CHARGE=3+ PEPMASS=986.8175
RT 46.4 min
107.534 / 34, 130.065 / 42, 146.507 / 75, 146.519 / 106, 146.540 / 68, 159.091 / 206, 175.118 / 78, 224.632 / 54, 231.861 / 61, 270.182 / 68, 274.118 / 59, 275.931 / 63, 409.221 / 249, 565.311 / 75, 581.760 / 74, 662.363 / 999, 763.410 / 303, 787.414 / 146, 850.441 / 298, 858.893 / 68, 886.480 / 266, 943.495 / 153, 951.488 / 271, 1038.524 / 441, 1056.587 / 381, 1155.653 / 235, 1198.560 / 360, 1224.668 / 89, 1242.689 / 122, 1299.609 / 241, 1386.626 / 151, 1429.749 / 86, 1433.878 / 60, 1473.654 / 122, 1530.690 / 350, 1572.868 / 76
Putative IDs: {"KNGAW(+15.99)TLVGIVSWGSSTC(+57.02)STSTPGVYAR": "65%"}
Precursor neutral mass: 2957.431 Da
Matched peaks:
ion	m/z
imm(W)	159.091
y1	175.118
int LVG	270.182
int AW(+15.99)	274.118
y3	409.221
y5	565.311
y6	662.363
y7	763.410
b7	787.414
y8	850.441
y16++	858.893
b8	886.480
b9	943.495
y9	951.488
y10	1038.524
b10	1056.587
b11	1155.653
y11	1198.560
b12-H2O	1224.668
b12	1242.689
y12	1299.609
y13	1386.626
y14	1473.654
y15	1530.690

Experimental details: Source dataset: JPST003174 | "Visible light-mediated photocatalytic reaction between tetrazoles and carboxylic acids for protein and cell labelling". Digestion: trypsin. The spectra were recorded with HCD fragmentation.